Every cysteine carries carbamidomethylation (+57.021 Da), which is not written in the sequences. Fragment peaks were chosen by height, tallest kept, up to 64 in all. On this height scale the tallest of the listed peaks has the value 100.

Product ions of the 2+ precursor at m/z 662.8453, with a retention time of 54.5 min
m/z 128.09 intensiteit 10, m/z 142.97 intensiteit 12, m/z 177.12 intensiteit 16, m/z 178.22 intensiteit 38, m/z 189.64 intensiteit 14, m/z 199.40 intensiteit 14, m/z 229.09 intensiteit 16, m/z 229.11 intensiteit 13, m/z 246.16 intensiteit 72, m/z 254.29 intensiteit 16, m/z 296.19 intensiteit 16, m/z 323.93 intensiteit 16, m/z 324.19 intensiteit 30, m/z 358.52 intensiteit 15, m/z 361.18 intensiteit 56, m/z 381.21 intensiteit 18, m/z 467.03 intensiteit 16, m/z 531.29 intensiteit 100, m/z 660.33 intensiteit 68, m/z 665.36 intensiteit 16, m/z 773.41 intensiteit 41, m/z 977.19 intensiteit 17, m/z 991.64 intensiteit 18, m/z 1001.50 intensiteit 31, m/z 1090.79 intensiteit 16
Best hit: (pyro)-QLVGGNLEGIDAR 0.99
Mods: cyclisation to pyroglutamate on the N-terminus; Theoretical neutral mass: 1323.6783 Da; Mass error: -1.7 ppm; Backbone bonds with an ion: 7 of 12; Measured neutral mass: 1323.676 Da; Residues the ladder does not order: Q1-V3, G5-N6, G9-I10, A12-R13
Fragment assignments: y2 at 246.16; y3 at 361.18; y5 at 531.29; y6 at 660.33; y7 at 773.41; y10 at 1001.50; b3 at 324.19; b4 at 381.21; b7 at 665.36; a3 at 296.19; internal GGN at 229.09

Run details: Organism of origin: Mycolicibacterium smegmatis. The proteins had been digested by trypsin. The peptide ions were fragmented by HCD; the mass spectrometer was Orbitrap Fusion Lumos.